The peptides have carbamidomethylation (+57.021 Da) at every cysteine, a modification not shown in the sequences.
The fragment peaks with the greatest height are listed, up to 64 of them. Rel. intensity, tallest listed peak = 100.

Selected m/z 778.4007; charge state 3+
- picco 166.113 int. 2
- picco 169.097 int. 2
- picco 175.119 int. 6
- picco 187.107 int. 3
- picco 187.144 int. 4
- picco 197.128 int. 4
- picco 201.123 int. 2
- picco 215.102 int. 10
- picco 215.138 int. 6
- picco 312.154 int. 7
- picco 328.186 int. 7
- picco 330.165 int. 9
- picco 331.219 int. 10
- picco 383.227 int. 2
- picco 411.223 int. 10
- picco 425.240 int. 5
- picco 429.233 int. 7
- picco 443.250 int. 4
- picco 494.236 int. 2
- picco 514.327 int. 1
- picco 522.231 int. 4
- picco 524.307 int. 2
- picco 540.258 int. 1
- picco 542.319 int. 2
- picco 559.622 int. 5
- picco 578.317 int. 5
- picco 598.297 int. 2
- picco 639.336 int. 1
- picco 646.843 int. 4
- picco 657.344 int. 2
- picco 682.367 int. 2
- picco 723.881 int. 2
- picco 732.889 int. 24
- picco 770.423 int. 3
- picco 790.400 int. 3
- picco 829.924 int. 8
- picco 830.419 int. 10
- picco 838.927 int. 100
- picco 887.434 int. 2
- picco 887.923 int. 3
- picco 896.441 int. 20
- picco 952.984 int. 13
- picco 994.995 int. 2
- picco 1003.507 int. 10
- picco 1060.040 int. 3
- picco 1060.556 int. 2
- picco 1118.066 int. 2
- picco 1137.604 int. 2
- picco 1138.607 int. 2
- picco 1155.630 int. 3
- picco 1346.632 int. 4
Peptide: VDLTLDPDTAHPALMLSPDRR
Assignment confidence: very strong
Molecular formula: C100H165N29O33S
Monoisotopic mass: 2332.1845 Da
Error: -1.8 ppm
Share of listed intensity explained: 91%
Bonds covered: 12 of 20
Protein: E3 ubiquitin-protein ligase TRIM41 (TRIM41, Q8WV44)
Location: 431-451
Species: Homo sapiens
Precursor neutral mass: 2332.180 Da
Stretches of unproven order: V1-D2, P12-D19
Labelled peaks: y15++ (838.93), y13++ (732.89), y16++ (896.44), y17++ (952.98), y2+ (331.22), b4-H2O+ (411.22), y15-NH3++ (830.42), y18++ (1003.51), b2+ (215.10), internal DLT (330.17), y15-H2O++ (829.92), b4+ (429.23), b3+ (328.19), internal DLT-H2O (312.15), y1+ (175.12), internal LT (215.14), y10++ (578.32), internal LT-CO (187.14), internal LT-H2O (197.13), y11++ (646.84), internal PDTAH (522.23), internal DLTL (443.25), y16-NH3++ (887.92), y14++ (790.40), a2+ (187.11), y19++ (1060.04), y10+ (1155.63), y10-NH3+ (1138.61), y13-H2O++ (723.88), internal LS (201.12), b6+ (657.34), y2++ (166.11), y16-H2O++ (887.43), y12++ (682.37), b5-H2O+ (524.31), internal PA (169.10), y18-NH3++ (995.00), b5+ (542.32), b6-H2O+ (639.34)

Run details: The sample was obtained from Homo sapiens. Digestion: trypsin. Spectra were acquired by HCD fragmentation.